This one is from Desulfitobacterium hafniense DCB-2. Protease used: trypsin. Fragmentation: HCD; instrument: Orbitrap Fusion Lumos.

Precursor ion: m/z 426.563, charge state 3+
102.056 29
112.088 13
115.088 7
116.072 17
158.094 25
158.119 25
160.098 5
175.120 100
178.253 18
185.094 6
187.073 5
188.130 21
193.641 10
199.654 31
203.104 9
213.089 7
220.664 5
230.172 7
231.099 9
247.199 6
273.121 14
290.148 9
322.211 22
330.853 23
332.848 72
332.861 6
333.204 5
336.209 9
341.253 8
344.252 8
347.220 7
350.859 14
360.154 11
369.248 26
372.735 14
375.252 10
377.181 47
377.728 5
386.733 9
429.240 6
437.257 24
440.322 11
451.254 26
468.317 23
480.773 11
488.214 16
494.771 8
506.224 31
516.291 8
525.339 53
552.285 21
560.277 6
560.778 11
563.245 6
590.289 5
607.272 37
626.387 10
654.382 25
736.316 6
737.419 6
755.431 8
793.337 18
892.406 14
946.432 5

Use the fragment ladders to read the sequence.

The 3+ precursor at m/z 426.563 corresponds to a neutral mass of 1276.667 Da.

Start at 19.018 (water plus a proton) and follow the y series from the C-terminus:
y1 175.120: +156.102 = R
y2 290.148: +115.028 = D
y3 377.181: +87.033 = S
y4 506.224: +129.043 = E
y5 607.272: +101.048 = T
y6 736.316: +129.044 = E
y7 793.337: +57.021 = G
y8 892.406: +99.069 = V
The last y ion falls 385.27 short of MH+, which corresponds to R with the terminal +229.16

The sequence assigned to this spectrum is [+229.1629]-RVGETESDR, and its computed mass is 1276.657 Da.

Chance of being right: 99%
Explained peaks:
ion	m/z
y1	175.12
y2	290.15
y3	377.18
y4	506.22
y5	607.27
y6	736.32
y7	793.34
y8	892.41
b1++	193.64
b4++	336.21
b5++	386.73
b6++	451.25
b7++	494.77
b8++	552.29
y1-NH3	158.09
y2-NH3	273.12
y3-NH3	360.15
y4-H2O	488.21
b2-NH3	468.32
b3-NH3	525.34
b4-NH3	654.38
b5-NH3	755.43
b5-H2O++	377.73
GE internal	187.07
ET-CO internal	203.10
ET-H2O internal	213.09
ET internal	231.10
immonium E	102.06
immonium R-NH3	112.09
cleaved tag	230.17